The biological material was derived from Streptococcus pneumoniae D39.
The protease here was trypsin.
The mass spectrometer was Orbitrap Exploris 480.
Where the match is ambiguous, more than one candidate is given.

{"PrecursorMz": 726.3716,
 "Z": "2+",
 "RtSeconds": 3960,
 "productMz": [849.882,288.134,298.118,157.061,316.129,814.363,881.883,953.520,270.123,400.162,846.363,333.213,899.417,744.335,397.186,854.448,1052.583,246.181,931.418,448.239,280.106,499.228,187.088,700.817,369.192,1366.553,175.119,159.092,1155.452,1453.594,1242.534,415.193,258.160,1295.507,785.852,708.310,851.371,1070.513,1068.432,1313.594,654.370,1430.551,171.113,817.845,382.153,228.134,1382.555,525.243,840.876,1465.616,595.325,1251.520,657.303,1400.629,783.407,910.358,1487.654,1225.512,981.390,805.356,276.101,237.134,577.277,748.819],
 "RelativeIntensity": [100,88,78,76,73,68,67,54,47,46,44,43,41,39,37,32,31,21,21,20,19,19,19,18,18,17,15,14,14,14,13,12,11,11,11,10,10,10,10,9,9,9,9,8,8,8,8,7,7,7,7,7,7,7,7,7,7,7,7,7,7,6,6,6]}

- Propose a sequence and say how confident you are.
  DFHVVAETGIHAR
Reliability: confident

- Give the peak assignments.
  {"175.119": "y1", "654.370": "y6", "783.407": "y7", "854.448": "y8", "953.520": "y9", "1052.583": "y10", "595.325": "y11++", "400.162": "b3", "499.228": "b4", "899.417": "b8", "382.153": "b3-H2O"}

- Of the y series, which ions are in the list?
  y1, y6, y7, y8, y9, y10 and y11.